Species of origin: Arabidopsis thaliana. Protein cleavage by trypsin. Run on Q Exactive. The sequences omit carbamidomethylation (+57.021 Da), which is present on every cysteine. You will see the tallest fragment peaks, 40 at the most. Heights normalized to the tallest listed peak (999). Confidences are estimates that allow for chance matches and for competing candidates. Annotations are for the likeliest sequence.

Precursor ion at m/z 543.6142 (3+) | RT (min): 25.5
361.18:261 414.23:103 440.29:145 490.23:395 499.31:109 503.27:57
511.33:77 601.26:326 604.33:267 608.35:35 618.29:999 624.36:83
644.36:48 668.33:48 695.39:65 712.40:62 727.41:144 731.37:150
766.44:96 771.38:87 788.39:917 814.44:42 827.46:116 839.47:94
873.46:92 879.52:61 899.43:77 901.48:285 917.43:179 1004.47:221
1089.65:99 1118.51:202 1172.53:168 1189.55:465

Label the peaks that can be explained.
* 361.18 = y3 +ADR
* 490.23 = y4 +E
* 618.29 = y5 +Q
* 731.37 = y6 +I
* 788.39 = y7 +G
* 917.43 = y8 +E
* 1004.47 = y9 +S
* 1118.51 = y10 +N
* 1189.55 = y11 +A
* 440.29 = b4
* 511.33 = b5 +A
* 712.40 = b7 +NS
* 601.26 = y5-NH3
* 771.38 = y7-NH3
* 899.43 = y8-H2O
* 1172.53 = y11-NH3
* 608.35 = b6-NH3

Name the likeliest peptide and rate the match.
1. NVIIANSEGIQEADR	0.99

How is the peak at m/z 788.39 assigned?
m/z: 788.39 | Ion: y7 | Description: the last 7 residues (GIQEADR), charge 1+

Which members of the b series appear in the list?
b4, b5 and b7.

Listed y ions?
y3, y4, y5, y6, y7, y8, y9, y10 and y11.

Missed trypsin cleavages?
Zero missed sites.